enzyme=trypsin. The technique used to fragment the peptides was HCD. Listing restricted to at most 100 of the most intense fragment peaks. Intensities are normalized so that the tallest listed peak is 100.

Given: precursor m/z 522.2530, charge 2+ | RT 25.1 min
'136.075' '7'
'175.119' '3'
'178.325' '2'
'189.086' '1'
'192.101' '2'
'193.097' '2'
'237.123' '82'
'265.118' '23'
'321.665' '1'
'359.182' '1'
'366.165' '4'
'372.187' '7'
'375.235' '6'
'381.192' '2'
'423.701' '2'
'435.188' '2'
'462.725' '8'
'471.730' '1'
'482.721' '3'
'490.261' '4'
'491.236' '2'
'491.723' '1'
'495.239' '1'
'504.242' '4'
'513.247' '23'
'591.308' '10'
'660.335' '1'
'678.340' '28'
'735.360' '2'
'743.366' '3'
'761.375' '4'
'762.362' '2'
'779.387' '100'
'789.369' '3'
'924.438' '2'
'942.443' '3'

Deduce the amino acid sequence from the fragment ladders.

From precursor m/z 522.2530 and charge 2+, the neutral mass comes to 1042.491 Da.

Beginning at water plus a proton (19.018), read the y ions from the C-terminus:
y1 175.119: +156.101 = R
y3 375.235: +200.116 = perhaps L/I + S, or T + V (order unknown)
y4 490.261: +115.026 = D
y5 591.308: +101.047 = T
y6 678.340: +87.032 = S
y7 779.387: +101.047 = T
y8 942.443: +163.056 = Y
Delta mass, final y ion to intact peptide (MH+): 101.06 = T

Here is the b series, read from the N-terminus and starting from a proton (1.007):
b2 265.118: +264.111 = perhaps T + Y (order unknown)
b3 366.165: +101.047 = T

What the steps support is TYTSTD<gap 200.116>R; they leave the rest open.

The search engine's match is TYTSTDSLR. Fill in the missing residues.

SL weighs 200.116, for the gap of 200.116.
The whole peptide comes to 1042.493 Da, against 1042.491 measured.

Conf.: 99%
Fragment matches: {"imm(Y)": 136.075, "y1": 175.119, "internal TS": 189.086, "a2": 237.123, "b2": 265.118, "b3": 366.165, "y3": 375.235, "y7-H2O(2+)": 381.192, "b4-H2O": 435.188, "y8-H2O(2+)": 462.725, "y8(2+)": 471.730, "y4": 490.261, "p-H2O(2+)": 513.247, "y5": 591.308, "y6-H2O": 660.335, "y6": 678.340, "y7-H2O": 761.375, "y7-NH3": 762.362, "y7": 779.387, "y8-H2O": 924.438, "y8": 942.443}